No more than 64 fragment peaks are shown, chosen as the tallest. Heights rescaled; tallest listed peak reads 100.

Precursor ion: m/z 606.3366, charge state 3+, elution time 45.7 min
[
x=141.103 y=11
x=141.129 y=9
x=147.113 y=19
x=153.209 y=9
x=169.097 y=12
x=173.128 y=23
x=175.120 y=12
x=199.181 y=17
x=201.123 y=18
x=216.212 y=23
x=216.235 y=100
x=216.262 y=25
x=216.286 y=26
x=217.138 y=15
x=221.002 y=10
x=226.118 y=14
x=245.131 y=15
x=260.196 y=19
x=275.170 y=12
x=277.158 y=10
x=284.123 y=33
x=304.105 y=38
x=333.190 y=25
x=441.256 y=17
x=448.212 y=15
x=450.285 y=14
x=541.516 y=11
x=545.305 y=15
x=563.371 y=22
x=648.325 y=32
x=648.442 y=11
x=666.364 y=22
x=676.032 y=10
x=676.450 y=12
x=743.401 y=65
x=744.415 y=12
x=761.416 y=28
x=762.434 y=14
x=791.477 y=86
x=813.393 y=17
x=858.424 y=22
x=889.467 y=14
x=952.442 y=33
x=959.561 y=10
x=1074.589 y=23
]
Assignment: PRPVILDPADPTGNVAGK
Est. probability: 99%
Formula: C80H133N23O25 | Mass error: +2.0 ppm | Explained intensity: 33% | Bond coverage: 9 of 17 | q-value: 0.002 | Measured neutral mass: 1815.988 Da | Residues the ladder does not order: P1-V4, P8-A9, P11-T12, G13-V15, A16-G17
Marked peaks:
147.113,y1
275.170,y3
284.123,int DPA
450.285,b4
545.305,y6
563.371,b5
676.450,b6
743.401,y8
791.477,b7
858.424,y9
959.561,b9
1074.589,b10

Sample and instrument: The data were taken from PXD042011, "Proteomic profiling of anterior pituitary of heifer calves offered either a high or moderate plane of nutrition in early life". The material is from Bos taurus. Recorded for this sample: material: anterior pituitary; time: 21 weeks of age. Digestion: trypsin. The peptide ions were fragmented by HCD; the mass spectrometer was Q Exactive HF.